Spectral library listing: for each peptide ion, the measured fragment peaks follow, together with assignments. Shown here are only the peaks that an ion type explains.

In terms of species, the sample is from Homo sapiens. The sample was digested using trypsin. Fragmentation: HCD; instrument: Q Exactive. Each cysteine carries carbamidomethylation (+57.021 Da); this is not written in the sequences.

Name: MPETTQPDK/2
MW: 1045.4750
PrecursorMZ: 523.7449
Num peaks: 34
101.0713 166 imm. Q
102.0554 95 imm. E
104.0531 891 imm. M
129.1026 265 y1-H2O
130.0868 98 y1-NH3
147.1134 197 y1
185.0930 38 internal PD-CO
199.1080 171 internal PE-CO
201.1054 85 a2
212.1039 49 internal TQ-H2O
213.0865 92 internal PD
226.1191 42 internal QP
227.1027 182 internal PE
229.1012 65 b2
230.1137 65 internal TQ
231.0981 72 internal ET
262.1410 51 y2
328.1504 76 internal PET
341.1833 44 y3-H2O
358.1423 84 b3
359.1934 422 y3
449.2213 122 y8-H2O^2
458.2256 999 y8^2
460.2086 41 internal ETTQ
469.2396 35 y4-H2O
470.2239 45 y4-NH3
487.2534 42 y4
557.2567 135 internal PETTQ
588.2972 126 y5
689.3474 427 y6
800.3820 69 y7-H2O
818.3906 438 y7
897.4349 39 y8-H2O
915.4438 570 y8
Conf.: 99%

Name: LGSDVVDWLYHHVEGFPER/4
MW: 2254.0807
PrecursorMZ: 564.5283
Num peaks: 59
102.0555 72 imm. E
110.0716 423 imm. H
117.0662 68 internal GS-CO
120.0813 261 imm. F
127.0505 58 internal GS-H2O
136.0757 351 imm. Y
143.1181 237 a2
145.0612 119 internal GS
159.0921 637 imm. W
171.1129 430 b2
171.1500 129 internal VV-CO
175.1195 262 y1
187.1083 284 internal DV-CO
199.1451 74 internal VV
203.0670 178 internal SD
215.1040 203 internal DV
242.0775 481 internal GSD-H2O
260.0882 493 internal GSD
272.1739 66 internal WL-CO
273.1371 80 internal YH-CO
275.1263 106 internal HH
300.1707 63 internal WL
301.1291 273 internal YH
355.1617 93 b4-H2O
359.1581 333 y6-NH3^2
373.1725 158 b4
384.1876 106 y3-NH3
401.2200 324 y3
414.2143 133 internal LYH
415.1993 146 internal DWL
444.2473 123 a5
454.2280 104 b5-H2O
472.2428 137 b5
485.7433 269 y8^2
514.2690 74 internal VDWL
523.9225 60 y12^3
545.2675 51 y9-H2O^2
554.2731 467 y9^2
562.2653 69 y13^3
595.2905 68 y14^3
605.3032 378 y5
626.8035 54 y10-H2O^2
635.8013 457 y10^2
686.3380 69 b7
692.3456 439 y11^2
734.3456 487 y6
776.3915 52 y12-H2O^2
785.3902 429 y12^2
785.8871 502 y12^2 iso1
833.4167 473 y7
833.8877 55 y13-H2O^2
842.8968 999 y13^2
883.4304 58 y14-H2O^2
892.4385 672 y14^2
941.9604 113 y15^2
970.4753 808 y8
999.4734 95 y16^2
1107.5328 284 y9
1270.5974 162 y10
Conf.: 99%